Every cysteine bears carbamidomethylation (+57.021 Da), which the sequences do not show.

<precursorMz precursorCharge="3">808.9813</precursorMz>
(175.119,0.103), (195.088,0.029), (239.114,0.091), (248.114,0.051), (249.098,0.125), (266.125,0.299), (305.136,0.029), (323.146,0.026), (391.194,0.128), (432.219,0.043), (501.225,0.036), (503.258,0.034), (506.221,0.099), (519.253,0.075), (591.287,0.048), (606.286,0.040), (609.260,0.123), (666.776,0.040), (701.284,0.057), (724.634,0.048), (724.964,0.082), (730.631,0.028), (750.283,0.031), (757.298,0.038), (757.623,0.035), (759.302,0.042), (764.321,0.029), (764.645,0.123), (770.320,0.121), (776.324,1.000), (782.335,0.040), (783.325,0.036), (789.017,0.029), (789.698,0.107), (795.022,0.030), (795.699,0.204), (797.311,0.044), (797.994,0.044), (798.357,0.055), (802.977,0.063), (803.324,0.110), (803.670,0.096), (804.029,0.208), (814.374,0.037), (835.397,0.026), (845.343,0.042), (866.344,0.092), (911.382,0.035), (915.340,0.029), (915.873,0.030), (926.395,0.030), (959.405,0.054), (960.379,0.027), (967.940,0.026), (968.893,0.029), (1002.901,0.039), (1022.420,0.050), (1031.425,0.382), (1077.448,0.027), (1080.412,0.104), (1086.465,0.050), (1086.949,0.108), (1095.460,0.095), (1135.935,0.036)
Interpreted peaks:
- y1 +R, 175.119
- y3 +SE, 391.194
- y4 +D, 506.221
- y7 +HSD, 845.343
- y8++ +R, 501.225
- y10++ +SE, 609.260
- y11++ +D, 666.776
- y12++ +S(+79.97), 750.283
- y15++ +SQD, 915.340
- y19++, 1080.412
- b2 +HQ, 266.125
- b3 +G, 323.146
- b9, 926.395
- y12-H3PO4++, 701.284
- y15-H3PO4++, 866.344
- y16-H3PO4++, 915.873
- y17-H3PO4++, 959.405
- y18-H3PO4++, 1002.901
- y19-H3PO4++, 1031.425
- y20-H3PO4++, 1095.460
- y20-NH3++, 1135.935
- b2-H2O, 248.114
- b2-NH3, 249.098
- b3-H2O, 305.136
- b17-H3PO4++, 911.382
- b18-H3PO4++, 968.893
- parent-H3PO4+++, 776.324
- parent-H2O+++, 802.977
Suggested sequence: HQGSSVSQDS(+79.97)DSERHSDDSER (0.98)
Formula: C88H138N33O46P; Precursor error: +0.4 ppm; Explained intensity: 59%; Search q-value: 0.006; From protein: Filaggrin (FLG, P20930); Position in protein: 1265-1285; Organism: Homo sapiens; Observed mass: 2423.922 Da; Residues the ladder does not order: H1-Q2, S4-V6, S7-D9, S12-E13, H15-D17, S19-E20

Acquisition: The specimen is from Homo sapiens. The study examines how the respiratory sensitizer phthalic anhydride chemically modifies proteins in a reconstructed human epidermis model. Epidermis samples topically exposed to 13C-labelled phthalic anhydride were analysed by shotgun proteomics to find haptenated residues, alongside a control sample. Sample conditions: material: reconstructed human epidermis. Digestion was done with trypsin. Acquired on Q Exactive HF.